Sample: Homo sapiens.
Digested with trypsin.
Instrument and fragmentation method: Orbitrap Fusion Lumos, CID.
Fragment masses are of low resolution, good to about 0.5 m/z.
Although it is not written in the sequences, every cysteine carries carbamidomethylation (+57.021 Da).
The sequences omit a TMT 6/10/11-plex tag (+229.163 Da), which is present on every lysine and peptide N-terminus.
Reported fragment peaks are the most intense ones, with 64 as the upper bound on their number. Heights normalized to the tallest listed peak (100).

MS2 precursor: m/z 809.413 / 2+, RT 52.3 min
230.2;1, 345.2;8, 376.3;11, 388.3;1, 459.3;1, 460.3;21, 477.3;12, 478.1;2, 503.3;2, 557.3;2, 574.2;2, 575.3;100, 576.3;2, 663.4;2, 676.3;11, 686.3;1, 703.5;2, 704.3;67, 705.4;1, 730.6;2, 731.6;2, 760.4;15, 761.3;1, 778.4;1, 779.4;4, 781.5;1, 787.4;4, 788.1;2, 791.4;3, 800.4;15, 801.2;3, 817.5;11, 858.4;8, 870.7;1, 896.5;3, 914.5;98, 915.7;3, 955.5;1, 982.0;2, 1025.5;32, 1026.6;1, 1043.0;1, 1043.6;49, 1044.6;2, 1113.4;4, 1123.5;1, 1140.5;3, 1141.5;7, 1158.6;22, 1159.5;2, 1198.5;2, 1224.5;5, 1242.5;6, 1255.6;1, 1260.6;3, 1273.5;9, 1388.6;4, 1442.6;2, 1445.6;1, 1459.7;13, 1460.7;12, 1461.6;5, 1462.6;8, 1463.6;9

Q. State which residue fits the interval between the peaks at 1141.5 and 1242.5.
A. Difference 101.0, in line with threonine (T) (residue mass 101.0).

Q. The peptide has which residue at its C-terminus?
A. It is lysine (K).

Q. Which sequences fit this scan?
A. DDDEPGPWTK
Est. probability: 99%

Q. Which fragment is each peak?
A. {"y(1)": 376.3, "y(2)": 477.3, "y(4)": 760.4, "y(5)": 817.5, "y(6)": 914.5, "y(7)": 1043.6, "y(8)": 1158.6, "y(9)": 1273.5, "b(1)": 345.2, "b(2)": 460.3, "b(3)": 575.3, "b(4)": 704.3, "b(6)": 858.4, "b(8)": 1141.5, "b(9)": 1242.5, "y(6)-H2O": 896.5, "y(7)-H2O": 1025.5, "y(8)-H2O": 1140.5, "y(9)-H2O": 1255.6, "b(3)-H2O": 557.3, "b(4)-H2O": 686.3, "b(8)-H2O": 1123.5, "b(9)-H2O": 1224.5, "a(4)": 676.3, "a(8)": 1113.4, "y(2) isotope": 478.1, "b(3) isotope": 576.3, "b(4) isotope": 705.4, "y(4) isotope": 761.3, "y(7)-H2O isotope": 1026.6, "y(7) isotope": 1044.6, "y(8) isotope": 1159.5}

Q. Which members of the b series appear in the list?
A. b1, b2, b3, b4, b6, b8 and b9.

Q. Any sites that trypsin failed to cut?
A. Zero.

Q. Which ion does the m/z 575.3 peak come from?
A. For m/z 575.3, the assignment is b(3): the first 3 residues (DDD), charge 1+.